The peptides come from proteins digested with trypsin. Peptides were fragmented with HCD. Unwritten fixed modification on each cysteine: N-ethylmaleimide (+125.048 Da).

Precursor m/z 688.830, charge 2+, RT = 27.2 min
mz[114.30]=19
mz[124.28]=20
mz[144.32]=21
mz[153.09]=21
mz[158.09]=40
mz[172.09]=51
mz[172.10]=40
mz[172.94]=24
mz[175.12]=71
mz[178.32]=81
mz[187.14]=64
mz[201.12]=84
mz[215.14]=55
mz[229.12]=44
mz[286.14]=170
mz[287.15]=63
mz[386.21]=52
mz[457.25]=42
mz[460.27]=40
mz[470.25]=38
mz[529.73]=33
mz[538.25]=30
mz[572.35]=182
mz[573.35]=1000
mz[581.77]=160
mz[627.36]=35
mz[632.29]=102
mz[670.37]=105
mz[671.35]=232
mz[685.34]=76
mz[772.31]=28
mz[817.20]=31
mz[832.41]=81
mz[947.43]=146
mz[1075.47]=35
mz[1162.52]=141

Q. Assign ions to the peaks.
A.
175.12 → y1 +R
470.25 → y4 +HAS
685.34 → y6 +TN
832.41 → y7 +F
947.43 → y8 +D
538.25 → y9++ +Q
1162.52 → y10 +S
581.77 → y10++
632.29 → y11++ +T
215.14 → b2 +IT
158.09 → y1-NH3
529.73 → y9-NH3++
187.14 → a2

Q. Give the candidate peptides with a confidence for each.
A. ITSQDFTNHASR
Probability correct: 99%

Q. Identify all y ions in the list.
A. y1, y4, y6, y7, y8, y9, y10 and y11.